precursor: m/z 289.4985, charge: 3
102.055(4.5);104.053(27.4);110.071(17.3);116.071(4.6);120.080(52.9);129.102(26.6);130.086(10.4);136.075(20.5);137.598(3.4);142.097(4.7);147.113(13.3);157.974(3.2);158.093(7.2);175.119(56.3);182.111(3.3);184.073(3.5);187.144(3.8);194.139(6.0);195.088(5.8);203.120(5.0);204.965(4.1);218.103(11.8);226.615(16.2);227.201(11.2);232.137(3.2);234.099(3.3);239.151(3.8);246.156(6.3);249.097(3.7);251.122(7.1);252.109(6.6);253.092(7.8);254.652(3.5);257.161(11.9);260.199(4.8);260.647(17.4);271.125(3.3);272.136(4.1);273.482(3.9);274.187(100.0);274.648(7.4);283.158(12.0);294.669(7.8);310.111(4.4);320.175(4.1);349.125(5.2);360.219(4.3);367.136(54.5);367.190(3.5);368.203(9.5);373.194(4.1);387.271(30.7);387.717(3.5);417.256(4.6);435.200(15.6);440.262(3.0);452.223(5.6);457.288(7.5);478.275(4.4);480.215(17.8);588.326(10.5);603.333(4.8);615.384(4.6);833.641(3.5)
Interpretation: GGHDILVR, very high
PTMs: none
Elemental formula: C37H63N13O11
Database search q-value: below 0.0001
Protein match: Coatomer subunit gamma (Copg1, G3HID3)
Position in protein: 836-843
Protein's organism: Cricetulus griseus
Neutral mass: 865.474 Da
Identified fragments: [(110.071, "imm(H)"), (137.598, "y2++"), (158.093, "y1-NH3"), (175.119, "y1"), (184.073, "b4++"), (194.139, "y3++"), (195.088, "int. GH"), (234.099, "b3-H2O"), (252.109, "b3"), (253.092, "int. HD"), (257.161, "y2-NH3"), (274.187, "y2"), (349.125, "b4-H2O"), (367.136, "b4"), (387.271, "y3"), (452.223, "a5"), (480.215, "b5"), (615.384, "y5")]

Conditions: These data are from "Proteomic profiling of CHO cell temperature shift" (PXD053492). Sample: Cricetulus griseus. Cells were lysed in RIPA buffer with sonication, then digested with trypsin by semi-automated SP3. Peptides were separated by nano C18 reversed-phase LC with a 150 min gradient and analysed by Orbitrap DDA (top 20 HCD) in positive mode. Sample details: strain: CHO-K1 (monoclonal antibody producing); material: cells; medium: SFM-II; treatment: temperature shift to 31 °C. Proteolysis was carried out with trypsin. Acquisition: HCD on Orbitrap Eclipse.